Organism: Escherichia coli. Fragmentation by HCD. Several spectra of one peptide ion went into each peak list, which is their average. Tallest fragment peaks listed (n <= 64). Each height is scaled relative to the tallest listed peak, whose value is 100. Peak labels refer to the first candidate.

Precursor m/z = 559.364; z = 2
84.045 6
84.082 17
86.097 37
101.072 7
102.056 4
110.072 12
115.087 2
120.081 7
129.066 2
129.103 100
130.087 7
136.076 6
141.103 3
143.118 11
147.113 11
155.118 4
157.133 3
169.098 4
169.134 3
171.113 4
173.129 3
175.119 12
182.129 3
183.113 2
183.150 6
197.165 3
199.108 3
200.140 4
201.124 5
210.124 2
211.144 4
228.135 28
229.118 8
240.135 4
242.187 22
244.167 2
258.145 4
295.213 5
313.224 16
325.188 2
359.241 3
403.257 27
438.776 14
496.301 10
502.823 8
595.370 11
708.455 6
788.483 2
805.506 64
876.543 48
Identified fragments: {"175.119": "y1", "359.241": "y3", "496.301": "y4", "595.370": "y5", "708.455": "y6", "805.506": "y7", "403.257": "y7^2", "876.543": "y8", "438.776": "y8^2", "502.823": "y9^2", "242.187": "b2", "313.224": "b3", "788.483": "y7-NH3", "295.213": "b3-H2O", "141.103": "internal-AP-CO", "169.098": "internal-AP", "183.150": "internal-PI-CO", "200.140": "internal-KA", "211.144": "internal-PI", "84.082": "imm K-NH3", "86.097": "imm L/I", "110.072": "imm H"}
Best candidate: IKAPIVHALR
How sure: 99%
Mods: none
Chemical formula: C52H92N16O11
Theoretical neutral mass: 1116.7131 Da
Share of listed intensity explained: 58%
Bond coverage: 8 of 9
Protein match: Pyruvate dehydrogenase [ubiquinone] (poxB, P07003)
Position in protein: 226-235
Species: Escherichia coli
Order taken from the database: A8-L9